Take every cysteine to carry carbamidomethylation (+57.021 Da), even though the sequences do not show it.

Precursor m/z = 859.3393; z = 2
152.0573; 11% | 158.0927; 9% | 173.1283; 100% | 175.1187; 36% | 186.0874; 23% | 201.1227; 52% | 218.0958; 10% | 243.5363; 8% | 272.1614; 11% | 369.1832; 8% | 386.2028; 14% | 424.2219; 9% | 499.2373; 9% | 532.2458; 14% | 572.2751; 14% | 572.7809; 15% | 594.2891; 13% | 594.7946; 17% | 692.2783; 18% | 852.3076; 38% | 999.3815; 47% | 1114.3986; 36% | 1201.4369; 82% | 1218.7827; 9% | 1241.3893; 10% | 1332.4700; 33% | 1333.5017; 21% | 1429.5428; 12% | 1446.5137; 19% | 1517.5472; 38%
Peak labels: 175.1187 y1 +R, 532.2458 y5, 692.2783 y6 +C, 852.3076 y7 +C, 999.3815 y8 +F, 1114.3986 y9 +D, 1201.4369 y10 +S, 1332.4700 y11 +M, 1446.5137 y12 +N, 1517.5472 y13 +A, 201.1227 b2 +TV, 272.1614 b3 +A, 386.2028 b4 +N, 158.0927 y1-NH3, 499.2373 b5-H2O, 173.1283 a2, 186.0874 internal AN
Best candidate: TVANMSDFCCGANDR [99%]
PTMs: only the fixed ones
Chemical formula: C66H104N22O26S3
Precursor error: -0.8 ppm
Bond coverage: 10 of 14
From protein: Proline--tRNA ligase (proS, Q1LIQ4)
Protein positions: 353-367
Precursor neutral mass: 1716.664 Da

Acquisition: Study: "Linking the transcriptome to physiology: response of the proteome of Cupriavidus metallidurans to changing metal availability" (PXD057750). Source species: Cupriavidus metallidurans CH34. Experimental condition: medium: Tris-buffered mineral salt medium with sodium gluconate. The enzyme used for digestion was trypsin. For these measurements the instrument was Orbitrap Exploris 480 and fragmentation was done by HCD.